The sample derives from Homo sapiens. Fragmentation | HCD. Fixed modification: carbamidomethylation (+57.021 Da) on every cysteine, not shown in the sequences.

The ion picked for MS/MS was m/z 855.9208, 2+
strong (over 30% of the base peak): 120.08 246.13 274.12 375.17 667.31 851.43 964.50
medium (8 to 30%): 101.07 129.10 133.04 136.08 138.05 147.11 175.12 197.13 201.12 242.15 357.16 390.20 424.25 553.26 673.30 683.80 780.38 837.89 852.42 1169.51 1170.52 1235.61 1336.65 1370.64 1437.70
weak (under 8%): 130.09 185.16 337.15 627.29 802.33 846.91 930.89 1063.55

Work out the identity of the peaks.
a2+ = 246.13 | y7+ = 851.43 | b3+ = 375.17 | b2+ = 274.12 | y5+ = 667.31 | y8+ = 964.50 | y13+ = 1437.70 | y6+ = 780.38 | immonium Y = 136.08 | y11+ = 1235.61 | y12+ = 1336.65 | b3-H2O+ = 357.16 | y1-H2O+ = 129.10 | a1+ = 133.04 | y1+ = 147.11 | y4+ = 553.26 | y3+ = 390.20 | precursor-H2O++ = 846.91 | y1-NH3+ = 130.09

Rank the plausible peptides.
CLTTGDVIAINYNEK
Confidence: near certain

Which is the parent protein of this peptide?
Ubiquitin recognition factor in ER-associated degradation protein 1 (UFD1, Q92890), residues 151 to 165.

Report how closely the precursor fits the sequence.
A theoretical m/z of 855.9220 puts the error at -1.4 ppm.

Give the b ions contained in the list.
b2 and b3.